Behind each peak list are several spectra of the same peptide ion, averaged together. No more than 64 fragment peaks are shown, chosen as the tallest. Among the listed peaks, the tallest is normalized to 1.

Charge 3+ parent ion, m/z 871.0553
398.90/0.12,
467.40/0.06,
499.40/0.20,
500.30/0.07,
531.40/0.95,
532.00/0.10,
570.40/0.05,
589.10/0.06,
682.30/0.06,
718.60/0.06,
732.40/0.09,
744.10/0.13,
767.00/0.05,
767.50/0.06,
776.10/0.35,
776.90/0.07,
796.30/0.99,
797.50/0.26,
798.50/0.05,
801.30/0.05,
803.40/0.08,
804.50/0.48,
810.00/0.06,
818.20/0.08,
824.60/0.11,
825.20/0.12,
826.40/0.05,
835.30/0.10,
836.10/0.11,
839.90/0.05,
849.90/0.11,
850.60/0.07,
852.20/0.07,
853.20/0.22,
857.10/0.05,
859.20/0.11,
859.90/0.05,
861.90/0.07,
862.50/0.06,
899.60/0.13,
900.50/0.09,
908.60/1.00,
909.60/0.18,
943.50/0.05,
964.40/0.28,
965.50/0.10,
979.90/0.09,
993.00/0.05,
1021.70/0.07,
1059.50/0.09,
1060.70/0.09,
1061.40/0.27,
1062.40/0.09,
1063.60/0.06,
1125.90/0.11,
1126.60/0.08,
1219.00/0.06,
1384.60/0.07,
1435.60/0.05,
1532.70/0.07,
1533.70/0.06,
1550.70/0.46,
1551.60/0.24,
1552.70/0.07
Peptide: LGIDDLVHFDYM[+15.9949]DPPAPETM[+15.9949]M[+15.9949]R (near certain)
PTMs: oxidation on M12, oxidation on M20 and oxidation on M21 | Backbone bonds with an ion: 10 of 21 | Protein match: Probable pre-mRNA-splicing factor ATP-dependent RNA helicase prp43 (prp43, O42945) | Taxon: Schizosaccharomyces pombe
Identified fragments:
796.30: y6+
398.90: y6++
964.40: y8+
1061.40: y9+
531.40: y9++
744.10: y12++
801.30: y13++
943.50: y15++
993.00: y16++
1435.60: b12+
718.60: b12++
1550.70: b13+
776.10: b13++
824.60: b14++
908.60: b16++
1021.70: b18++
1219.00: b21++
682.30: y5-NH3+
1532.70: b13-H2O+
767.00: b13-H2O++
899.60: b16-H2O++
965.50: y8+ isotope
1062.40: y9+ isotope
1533.70: b13-H2O+ isotope
1551.60: b13+ isotope

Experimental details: Biological source: Schizosaccharomyces pombe. Fragmentation by CID. Fragment tolerance: 0.5 m/z.